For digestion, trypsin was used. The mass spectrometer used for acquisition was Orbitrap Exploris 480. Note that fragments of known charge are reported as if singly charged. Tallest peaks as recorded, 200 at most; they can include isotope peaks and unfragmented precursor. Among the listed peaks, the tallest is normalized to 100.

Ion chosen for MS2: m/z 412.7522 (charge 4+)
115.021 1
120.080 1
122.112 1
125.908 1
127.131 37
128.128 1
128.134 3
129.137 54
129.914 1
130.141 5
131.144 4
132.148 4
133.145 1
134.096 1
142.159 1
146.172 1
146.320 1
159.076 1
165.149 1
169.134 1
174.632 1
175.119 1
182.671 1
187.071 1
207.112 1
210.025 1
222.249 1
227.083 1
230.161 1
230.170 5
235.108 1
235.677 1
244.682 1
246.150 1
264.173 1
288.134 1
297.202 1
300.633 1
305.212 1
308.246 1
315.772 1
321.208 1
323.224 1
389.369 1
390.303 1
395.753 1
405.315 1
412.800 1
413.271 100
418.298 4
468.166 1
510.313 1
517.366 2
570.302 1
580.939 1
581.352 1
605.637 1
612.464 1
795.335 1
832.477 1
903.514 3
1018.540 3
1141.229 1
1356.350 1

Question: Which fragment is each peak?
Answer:
129.137,reporter
127.131,reporter
130.141,reporter
131.144,reporter
132.148,reporter
418.298,b1
903.514,y8
128.134,reporter
1018.540,y9
517.366,b2
305.212,tag ion
120.080,F immonium
133.145,reporter
390.303,a1
175.119,y1
832.477,y7
159.076,int AS
510.313,y4-NH3
264.173,y4++
207.112,int SF-CO
187.071,int DA
581.352,y5-NH3
128.128,reporter
235.108,int SF

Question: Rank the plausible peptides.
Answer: (tmtpro)-IVLDASFAPVRR
ID confidence: 99%
Also possible: n/a

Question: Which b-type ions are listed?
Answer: b1 and b2.

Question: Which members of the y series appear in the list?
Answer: y1, y4, y7, y8 and y9.

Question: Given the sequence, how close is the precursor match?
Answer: From the calculated m/z, 412.7521, an error of +0.3 ppm follows.